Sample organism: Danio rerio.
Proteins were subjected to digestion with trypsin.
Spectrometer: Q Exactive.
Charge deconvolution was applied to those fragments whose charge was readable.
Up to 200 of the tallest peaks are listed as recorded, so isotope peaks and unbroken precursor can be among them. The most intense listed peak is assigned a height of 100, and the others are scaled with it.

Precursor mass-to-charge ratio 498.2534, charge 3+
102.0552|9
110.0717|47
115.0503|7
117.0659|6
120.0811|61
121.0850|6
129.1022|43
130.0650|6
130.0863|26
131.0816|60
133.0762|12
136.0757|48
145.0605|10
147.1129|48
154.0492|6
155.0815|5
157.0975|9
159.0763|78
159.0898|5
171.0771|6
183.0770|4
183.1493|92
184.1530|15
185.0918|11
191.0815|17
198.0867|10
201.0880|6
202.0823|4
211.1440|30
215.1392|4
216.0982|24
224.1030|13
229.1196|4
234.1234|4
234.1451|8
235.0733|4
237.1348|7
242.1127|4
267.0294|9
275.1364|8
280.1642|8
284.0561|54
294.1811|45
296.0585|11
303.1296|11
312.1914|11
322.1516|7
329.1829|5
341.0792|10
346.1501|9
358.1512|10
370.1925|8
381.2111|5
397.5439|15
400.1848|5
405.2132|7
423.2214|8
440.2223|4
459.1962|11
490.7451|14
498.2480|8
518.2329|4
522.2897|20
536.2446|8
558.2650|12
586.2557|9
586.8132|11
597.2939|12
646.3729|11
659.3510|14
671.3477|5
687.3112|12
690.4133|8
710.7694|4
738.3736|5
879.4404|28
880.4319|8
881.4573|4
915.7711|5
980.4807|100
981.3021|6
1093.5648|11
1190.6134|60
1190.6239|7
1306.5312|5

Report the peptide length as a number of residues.
Length: 14 residues.

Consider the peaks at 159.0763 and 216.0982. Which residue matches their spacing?
That is a gap of 57.0219, so it matches glycine (G) (residue mass 57.0215).

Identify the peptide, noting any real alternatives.
TGGSPITGYHVEFK, 99%

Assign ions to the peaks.
980.4807 y8+, 183.1493 PI-CO internal, 159.0763 b2+, 120.0811 Imm-F, 131.0816 a2+, 147.1129 y1+, 136.0757 Imm-Y, 110.0717 Imm-H, 294.1811 y2+, 129.1022 y1-H2O+, 211.1440 PI internal, 879.4404 y7+, 130.0863 y1-NH3+, 216.0982 b3+, 522.2897 y4+, 184.1530 PI-CO internal iso1, 490.7451 y8++, 659.3510 y5+, 224.1030 GSP-H2O internal, 312.1914 PIT internal, 1093.5648 y9+, 185.0918 SP internal, 459.1962 TGYH internal, 303.1296 b4+, 586.8132 y10-H2O++, 358.1512 GYH internal, 145.0605 GS internal, 198.0867 b3-H2O+, 157.0975 SP-CO internal, 102.0552 Imm-E, 423.2214 y3+, 275.1364 a4+, 405.2132 y3-H2O+, 237.1348 HV internal, 1190.6239 y10+, 115.0503 GG internal, 117.0659 GS-CO internal, 121.0850 Imm-F iso1, 400.1848 b5+, 440.2223 y7++, 242.1127 GSP internal, 215.1392 IT internal, 229.1196 VE internal, 202.0823 GGS internal

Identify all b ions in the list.
b2, b3, b4 and b5.